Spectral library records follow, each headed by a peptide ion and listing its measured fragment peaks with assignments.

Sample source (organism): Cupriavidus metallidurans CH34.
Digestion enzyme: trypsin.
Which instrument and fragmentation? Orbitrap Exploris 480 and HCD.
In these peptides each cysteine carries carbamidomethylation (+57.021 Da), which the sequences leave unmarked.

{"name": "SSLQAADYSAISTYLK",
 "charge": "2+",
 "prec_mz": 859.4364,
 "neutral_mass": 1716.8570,
 "MZ": [157.1337, 175.0715, 175.1194, 185.1291, 186.0883, 197.1285, 200.1035, 201.1244, 242.1493, 260.1969, 270.1457, 288.1564, 305.1826, 333.1881, 401.2067, 423.2580, 442.2330, 524.3102, 547.2845, 611.3398, 676.3232, 702.2583, 724.4229, 737.4056, 745.9247, 747.3643, 789.3699, 791.4022, 795.4576, 850.9697, 882.4861, 928.5446, 931.4775, 1016.5618, 1045.5488, 1116.5529, 1117.5757, 1160.5769, 1231.6233, 1302.6587],
 "height": [285, 231, 556, 196, 195, 166, 278, 218, 664, 209, 713, 173, 223, 318, 167, 307, 174, 234, 323, 782, 326, 162, 275, 351, 280, 1000, 163, 223, 701, 895, 466, 318, 476, 240, 399, 554, 175, 595, 718, 726],
 "ann": ["internal-AI-CO", "b(2)", "", "internal-AI", "", "", "internal-QA", "internal-SL", "internal-LQ", "y(2)", "b(3)-H2O", "b(3)", "", "", "", "y(3)", "", "y(4)", "", "y(5)", "", "", "y(6)", "", "", "", "", "", "y(7)", "", "y(8)", "", "", "", "y(9)", "", "", "y(10)", "y(11)", "y(12)"]}
Posterior probability: 0.99

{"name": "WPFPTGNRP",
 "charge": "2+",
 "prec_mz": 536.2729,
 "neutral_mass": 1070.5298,
 "MZ": [120.0806, 129.1022, 130.0650, 132.0806, 136.0757, 141.1022, 143.1176, 155.0814, 157.1339, 159.0914, 170.0597, 171.1131, 175.1187, 183.1478, 185.1291, 199.1075, 215.1398, 217.1333, 232.1124, 239.1175, 245.1290, 253.0927, 255.1121, 256.1441, 284.1382, 321.1304, 321.1699, 362.1300, 386.1858, 431.2081, 443.2354, 526.2738, 544.2825, 623.3255, 624.3133, 641.3357, 641.4716, 788.4026, 798.3895, 885.4586],
 "height": [314, 67, 139, 78, 111, 40, 50, 34, 54, 397, 475, 34, 96, 33, 43, 49, 61, 280, 92, 96, 103, 43, 76, 79, 85, 36, 158, 58, 152, 144, 86, 85, 204, 36, 76, 1000, 42, 293, 42, 397],
 "ann": ["imm(F)", "", "", "", "", "", "", "", "", "imm(W)", "", "internal-PT-CO", "", "", "", "internal-PT", "", "internal-PF-CO", "", "", "internal-PF", "", "", "a(2)", "b(2)", "", "y(6)++", "", "", "b(3)", "y(4)", "y(5)-H2O", "y(5)", "y(6)-H2O", "y(6)-NH3", "y(6)", "", "y(7)", "", "y(8)"]}
Posterior probability: 0.99

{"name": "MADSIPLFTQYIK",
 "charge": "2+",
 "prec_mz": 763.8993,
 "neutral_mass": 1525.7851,
 "MZ": [175.0893, 175.1195, 183.1489, 185.1643, 199.1798, 203.0847, 211.1437, 213.1594, 217.1349, 230.1137, 240.1343, 245.1276, 246.1284, 256.0918, 260.1983, 270.1801, 318.1119, 331.1420, 358.2138, 369.1757, 387.1325, 405.1440, 423.2607, 430.3028, 490.2331, 534.2556, 587.3177, 652.3677, 750.3779, 756.5071, 799.4341, 857.5487, 863.4559, 912.5160, 984.4622, 1009.5704, 1083.5312, 1144.6556, 1253.6469, 1314.7776],
 "height": [238, 146, 102, 410, 110, 319, 128, 271, 148, 125, 145, 98, 102, 135, 95, 357, 255, 241, 103, 99, 404, 250, 122, 127, 135, 137, 144, 153, 300, 94, 135, 134, 106, 102, 264, 1000, 310, 200, 161, 121],
 "ann": ["a(2)", "", "", "", "", "b(2)", "", "", "", "", "", "", "", "", "y(2)", "", "b(3)", "", "internal-PLF", "", "b(4)-H2O", "b(4)", "y(3)", "", "", "", "internal-PLFTQ", "y(5)", "internal-PLFTQY", "", "y(6)", "", "", "y(7)", "", "y(8)", "", "", "", ""]}
Posterior probability: 0.99

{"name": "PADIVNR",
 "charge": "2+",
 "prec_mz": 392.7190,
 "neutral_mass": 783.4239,
 "MZ": [84.0807, 86.0965, 112.0868, 120.0810, 129.1023, 130.0865, 136.0760, 141.1021, 147.1125, 158.0920, 169.0967, 175.1189, 185.1286, 199.1803, 201.0873, 201.1236, 227.1759, 229.1191, 246.1812, 255.1098, 272.1334, 284.1238, 289.1612, 300.1545, 314.1704, 354.1776, 359.2650, 371.2061, 388.2306, 413.2400, 426.7318, 427.2527, 435.2353, 501.3139, 559.3437, 599.3156, 616.3403, 670.3451, 672.4283, 687.3779],
 "height": [54, 1000, 25, 95, 83, 37, 40, 558, 94, 39, 183, 213, 31, 190, 88, 42, 38, 43, 104, 28, 108, 201, 53, 63, 219, 27, 54, 47, 136, 31, 40, 47, 28, 411, 194, 53, 544, 27, 148, 771],
 "ann": ["", "imm(L/I)", "imm(R-NH3)", "", "", "", "", "a(2)", "", "y(1)-NH3", "b(2)", "y(1)", "", "", "", "internal-DI-CO", "", "internal-DI", "", "", "y(2)-NH3", "b(3)", "y(2)", "internal-ADI", "", "", "", "y(3)-NH3", "y(3)", "", "", "", "", "y(4)", "", "y(5)-NH3", "y(5)", "y(6)-NH3", "", "y(6)"]}
Posterior probability: 0.99